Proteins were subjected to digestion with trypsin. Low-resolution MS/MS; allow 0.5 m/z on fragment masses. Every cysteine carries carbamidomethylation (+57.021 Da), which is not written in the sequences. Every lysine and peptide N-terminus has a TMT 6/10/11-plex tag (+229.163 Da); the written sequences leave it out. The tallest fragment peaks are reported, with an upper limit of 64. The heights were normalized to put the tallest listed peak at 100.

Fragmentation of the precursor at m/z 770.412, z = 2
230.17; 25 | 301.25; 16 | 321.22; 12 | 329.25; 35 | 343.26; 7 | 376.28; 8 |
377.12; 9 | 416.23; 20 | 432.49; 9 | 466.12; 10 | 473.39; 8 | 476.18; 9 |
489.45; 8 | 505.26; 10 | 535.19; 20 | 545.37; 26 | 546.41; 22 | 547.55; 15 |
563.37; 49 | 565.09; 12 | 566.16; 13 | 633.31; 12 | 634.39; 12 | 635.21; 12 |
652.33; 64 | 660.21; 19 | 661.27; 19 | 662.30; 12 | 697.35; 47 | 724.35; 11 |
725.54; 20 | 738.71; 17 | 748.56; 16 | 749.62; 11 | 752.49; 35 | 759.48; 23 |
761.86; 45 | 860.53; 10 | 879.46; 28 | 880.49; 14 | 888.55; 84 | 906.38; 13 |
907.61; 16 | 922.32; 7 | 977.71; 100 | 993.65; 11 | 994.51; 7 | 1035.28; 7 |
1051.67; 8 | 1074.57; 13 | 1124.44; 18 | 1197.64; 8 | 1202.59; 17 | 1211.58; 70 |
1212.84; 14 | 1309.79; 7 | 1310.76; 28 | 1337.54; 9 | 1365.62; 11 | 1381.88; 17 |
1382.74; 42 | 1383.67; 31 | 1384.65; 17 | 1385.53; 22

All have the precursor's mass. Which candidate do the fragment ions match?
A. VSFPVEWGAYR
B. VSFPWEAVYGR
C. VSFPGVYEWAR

A, sequence VSFPVEWGAYR.

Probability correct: 99%
Peak assignments:
- y8, 977.71
- b6, 888.55
- y10, 1211.58
- y5, 652.33
- b3, 563.37
- b1, 329.25
- b3-H2O, 545.37
- b5, 759.48
- b2, 416.23
- y9, 1124.44
- b9, 1202.59
- a1, 301.25
- y7, 880.49
- b7, 1074.57
- y2-NH3, 321.22
- b10, 1365.62
- a6, 860.53
- y4, 466.12
- y8^2, 489.45